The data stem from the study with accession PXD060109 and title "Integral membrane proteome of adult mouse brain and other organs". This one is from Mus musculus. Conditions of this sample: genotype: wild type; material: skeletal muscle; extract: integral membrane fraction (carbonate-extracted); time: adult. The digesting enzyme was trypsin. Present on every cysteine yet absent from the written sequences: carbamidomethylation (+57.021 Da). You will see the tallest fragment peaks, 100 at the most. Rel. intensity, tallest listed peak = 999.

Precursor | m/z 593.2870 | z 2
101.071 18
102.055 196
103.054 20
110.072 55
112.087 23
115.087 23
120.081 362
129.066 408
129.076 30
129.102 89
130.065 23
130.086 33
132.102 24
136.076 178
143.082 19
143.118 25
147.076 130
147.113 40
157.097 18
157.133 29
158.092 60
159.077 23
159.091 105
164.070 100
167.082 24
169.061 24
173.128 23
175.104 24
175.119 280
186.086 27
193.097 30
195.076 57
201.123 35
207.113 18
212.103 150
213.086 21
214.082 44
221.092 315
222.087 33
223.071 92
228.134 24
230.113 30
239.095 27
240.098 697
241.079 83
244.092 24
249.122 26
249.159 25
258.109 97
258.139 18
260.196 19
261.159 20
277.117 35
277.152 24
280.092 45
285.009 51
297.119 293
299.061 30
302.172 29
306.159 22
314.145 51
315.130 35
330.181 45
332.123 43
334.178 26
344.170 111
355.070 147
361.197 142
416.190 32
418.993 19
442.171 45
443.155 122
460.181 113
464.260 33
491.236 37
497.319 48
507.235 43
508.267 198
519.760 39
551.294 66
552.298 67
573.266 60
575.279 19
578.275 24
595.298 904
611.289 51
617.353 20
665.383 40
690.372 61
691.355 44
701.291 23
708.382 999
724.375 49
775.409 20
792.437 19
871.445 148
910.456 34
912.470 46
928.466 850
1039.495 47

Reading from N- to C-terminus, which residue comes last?
The residue is arginine (R).

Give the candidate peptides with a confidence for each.
1. EQGFLSYWR (prob. 99%)

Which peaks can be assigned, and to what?
175.119  y(1) +R
361.197  y(2) +W
611.289  y(4) +SY
724.375  y(5) +L
871.445  y(6) +F
928.466  y(7) +G
258.109  b(2) +EQ
315.130  b(3) +G
575.279  b(5) +FL
158.092  y(1)-NH3
344.170  y(2)-NH3
507.235  y(3)-NH3
910.456  y(7)-H2O
1039.495  y(8)-NH3
519.760  y(8)-H2O^2+
240.098  b(2)-H2O
241.079  b(2)-NH3
297.119  b(3)-H2O
102.055  a(1)
230.113  a(2)
173.128  int. LS-CO
186.086  int. QG
201.123  int. LS
261.159  int. FL
101.071  imm. Q
112.087  imm. R-NH3
120.081  imm. F
136.076  imm. Y
159.091  imm. W

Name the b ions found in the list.
b2, b3 and b5.

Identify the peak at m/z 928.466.
m/z 928.466 = y(7); the last 7 residues (GFLSYWR), charge 1+.